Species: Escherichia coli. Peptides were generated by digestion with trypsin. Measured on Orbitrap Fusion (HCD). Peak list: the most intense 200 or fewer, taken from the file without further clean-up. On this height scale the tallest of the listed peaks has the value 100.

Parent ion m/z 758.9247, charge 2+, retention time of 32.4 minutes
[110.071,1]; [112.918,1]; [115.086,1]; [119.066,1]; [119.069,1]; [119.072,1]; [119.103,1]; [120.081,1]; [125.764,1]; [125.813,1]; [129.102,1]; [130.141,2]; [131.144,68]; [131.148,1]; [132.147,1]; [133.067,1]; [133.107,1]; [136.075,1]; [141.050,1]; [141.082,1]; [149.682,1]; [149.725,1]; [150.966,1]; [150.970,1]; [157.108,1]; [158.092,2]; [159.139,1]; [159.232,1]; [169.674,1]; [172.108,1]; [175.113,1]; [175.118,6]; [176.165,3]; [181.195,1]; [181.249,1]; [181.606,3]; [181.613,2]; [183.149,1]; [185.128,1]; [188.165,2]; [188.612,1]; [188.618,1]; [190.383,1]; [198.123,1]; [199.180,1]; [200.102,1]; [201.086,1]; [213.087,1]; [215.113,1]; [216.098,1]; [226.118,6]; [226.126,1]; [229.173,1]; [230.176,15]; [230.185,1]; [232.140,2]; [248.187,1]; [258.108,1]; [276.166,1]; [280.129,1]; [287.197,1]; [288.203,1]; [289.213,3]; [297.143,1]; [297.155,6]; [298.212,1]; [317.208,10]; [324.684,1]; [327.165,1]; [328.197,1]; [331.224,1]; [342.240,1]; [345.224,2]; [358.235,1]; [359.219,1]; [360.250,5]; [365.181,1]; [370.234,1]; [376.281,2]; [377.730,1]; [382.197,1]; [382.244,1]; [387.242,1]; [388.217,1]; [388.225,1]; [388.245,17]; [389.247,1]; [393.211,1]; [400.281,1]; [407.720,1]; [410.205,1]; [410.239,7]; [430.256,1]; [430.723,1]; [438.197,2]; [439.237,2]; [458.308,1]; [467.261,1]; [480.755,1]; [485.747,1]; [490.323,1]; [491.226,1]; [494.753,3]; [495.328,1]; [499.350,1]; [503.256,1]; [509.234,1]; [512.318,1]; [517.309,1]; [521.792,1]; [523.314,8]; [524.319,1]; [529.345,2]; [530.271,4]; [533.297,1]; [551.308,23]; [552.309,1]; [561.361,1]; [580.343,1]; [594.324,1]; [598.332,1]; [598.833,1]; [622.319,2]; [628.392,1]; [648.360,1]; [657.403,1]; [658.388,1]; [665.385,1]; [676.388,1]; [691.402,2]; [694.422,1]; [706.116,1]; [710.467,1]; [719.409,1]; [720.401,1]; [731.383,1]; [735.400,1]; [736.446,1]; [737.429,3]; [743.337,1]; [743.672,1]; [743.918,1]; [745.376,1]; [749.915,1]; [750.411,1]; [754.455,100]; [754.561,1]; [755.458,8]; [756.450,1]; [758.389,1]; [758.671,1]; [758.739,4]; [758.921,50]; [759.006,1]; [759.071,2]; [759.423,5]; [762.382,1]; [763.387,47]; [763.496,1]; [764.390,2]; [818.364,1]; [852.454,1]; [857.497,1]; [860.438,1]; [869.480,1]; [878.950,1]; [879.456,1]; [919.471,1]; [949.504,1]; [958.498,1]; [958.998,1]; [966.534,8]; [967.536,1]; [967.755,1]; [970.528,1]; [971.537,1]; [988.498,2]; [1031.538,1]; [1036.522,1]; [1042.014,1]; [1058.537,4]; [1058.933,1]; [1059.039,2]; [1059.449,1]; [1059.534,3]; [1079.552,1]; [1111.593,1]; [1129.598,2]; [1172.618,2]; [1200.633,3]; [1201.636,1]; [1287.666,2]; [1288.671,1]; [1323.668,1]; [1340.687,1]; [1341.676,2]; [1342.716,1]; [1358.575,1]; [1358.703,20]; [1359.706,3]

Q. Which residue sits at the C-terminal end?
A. That is arginine (R).

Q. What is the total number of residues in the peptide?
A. Number of residues: 12.

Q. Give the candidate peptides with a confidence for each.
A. (tmt)-SAYPDPQALIGR
ID confidence: 0.99
Other possibilities: none

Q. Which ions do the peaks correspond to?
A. 754.455 -> y7, 131.144 -> reporter, 758.921 -> p^2+, 763.387 -> b5, 755.458 -> y7 M+1, 966.534 -> y9, 410.239 -> int. PQAL, 297.155 -> int. PQA, 175.118 -> y1, 226.118 -> int. PQ, 759.423 -> p^2+ M+1, 1200.633 -> y11, 737.429 -> y7-NH3, 1129.598 -> y10, 232.140 -> y2, 130.141 -> reporter, 764.390 -> b5 M+1, 438.197 -> int. PDPQ, 988.498 -> b7, 1172.618 -> b9, 622.319 -> int. PDPQAL, 158.092 -> y1-NH3, 345.224 -> y3, 529.345 -> y5, 132.147 -> reporter M+1, 215.113 -> y2-NH3, 749.915 -> p-H2O^2+, 458.308 -> y4, 509.234 -> int. PDPQA, 213.087 -> int. PD, 328.197 -> y3-NH3, 869.480 -> y8, 745.376 -> b5-H2O, 967.536 -> y9 M+1, 1201.636 -> y11 M+1, 131.148 -> reporter, 136.075 -> imm Y, 648.360 -> b4, 512.318 -> y5-NH3, 185.128 -> int. AL, 172.108 -> int. QA-CO, 852.454 -> y8-NH3, 157.108 -> y1-H2O, 860.438 -> b6, 198.123 -> int. PQ-CO, 200.102 -> int. QA, 657.403 -> y6, 377.730 -> y7^2+, 1342.716 -> b11, 1111.593 -> y10-H2O, 750.411 -> p-H2O^2+ M+1, 580.343 -> int. PQALIG, 949.504 -> y9-NH3, 298.212 -> int. ALI

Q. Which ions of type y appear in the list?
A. y1, y2, y3, y4, y5, y6, y7, y8, y9, y10 and y11.